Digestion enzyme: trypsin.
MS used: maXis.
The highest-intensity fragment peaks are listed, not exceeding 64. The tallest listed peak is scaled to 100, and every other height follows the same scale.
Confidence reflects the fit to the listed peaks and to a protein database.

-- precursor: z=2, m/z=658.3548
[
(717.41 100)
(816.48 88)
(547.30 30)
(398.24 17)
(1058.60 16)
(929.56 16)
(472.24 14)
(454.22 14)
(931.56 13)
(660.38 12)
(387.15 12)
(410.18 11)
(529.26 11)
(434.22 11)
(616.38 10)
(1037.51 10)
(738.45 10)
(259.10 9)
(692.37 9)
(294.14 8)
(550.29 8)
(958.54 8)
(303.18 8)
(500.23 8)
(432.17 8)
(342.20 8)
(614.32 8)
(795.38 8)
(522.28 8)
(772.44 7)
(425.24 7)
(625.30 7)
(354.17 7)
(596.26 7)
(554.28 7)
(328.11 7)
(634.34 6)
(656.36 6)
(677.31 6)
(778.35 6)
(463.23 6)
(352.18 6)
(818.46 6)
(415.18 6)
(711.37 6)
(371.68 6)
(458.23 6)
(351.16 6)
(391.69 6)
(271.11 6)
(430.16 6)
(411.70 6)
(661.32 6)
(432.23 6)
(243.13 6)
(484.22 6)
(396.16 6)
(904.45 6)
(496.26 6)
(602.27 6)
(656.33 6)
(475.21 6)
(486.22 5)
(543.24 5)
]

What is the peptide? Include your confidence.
{"GAEEIVGILMQR": "confident"}

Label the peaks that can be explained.
303.18 -> y2; 387.15 -> b4; 434.22 -> y3; 472.24 -> a5; 500.23 -> b5; 547.30 -> y4; 656.33 -> b7; 660.38 -> y5; 717.41 -> y6; 816.48 -> y7; 929.56 -> y8; 1058.60 -> y9

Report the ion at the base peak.
m/z 717.41 is assigned as y6, that is, the last 6 residues (GILMQR), charge 1+.

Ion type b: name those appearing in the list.
b4, b5 and b7.

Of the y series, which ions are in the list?
y2, y3, y4, y5, y6, y7, y8 and y9.